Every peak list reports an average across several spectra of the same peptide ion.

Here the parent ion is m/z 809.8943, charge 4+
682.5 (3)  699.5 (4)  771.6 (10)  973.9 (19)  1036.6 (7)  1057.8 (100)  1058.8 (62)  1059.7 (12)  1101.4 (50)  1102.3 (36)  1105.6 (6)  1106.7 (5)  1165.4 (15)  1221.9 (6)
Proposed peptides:
* KRVSMILQS(+79.97)PAFC(+57.02)EELESMIQEQFKK	long shot
* KRVS(+79.97)MILQSPAFC(+57.02)EELESMIQEQFKK	long shot
Fragment matches (first sequence):
- y15(2+), 973.9
- y17(2+), 1057.8
- b9-H2O, 1105.6
- b9-H2O 13C, 1106.7

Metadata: The sample was prepared from Plasmodium falciparum. Fragmentation method: CID. Fragment tolerance: 0.5 m/z.